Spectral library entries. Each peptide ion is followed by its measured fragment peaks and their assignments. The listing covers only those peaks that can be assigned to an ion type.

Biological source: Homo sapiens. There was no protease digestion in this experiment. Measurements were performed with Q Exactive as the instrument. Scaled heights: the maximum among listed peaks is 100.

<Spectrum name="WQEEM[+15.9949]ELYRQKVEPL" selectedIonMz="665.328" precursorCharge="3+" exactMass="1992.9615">
<mass_to_charge>132.10 159.09 229.15 298.12 315.14 340.19 358.20 711.38 895.45 1145.67 1550.79 1615.82 1661.81 1679.83 1743.89 1790.86 1807.88</mass_to_charge>
<intensity>11 82 100 23 12 5 5 5 4 5 15 22 15 64 7 77 24</intensity>
<assignment>"y_1" "Imm-W" "y_2" "b_2-NH3" "b_2" "y_3-H2O" "y_3" "y_11^2" "y_14-H2O^2" "y_9" "y_12" "y_13-CH4SO" "y_13-H2O" "y_13" "y_14-CH4SO" "y_14-NH3" "y_14"</assignment>
</Spectrum>
ID confidence: 0.99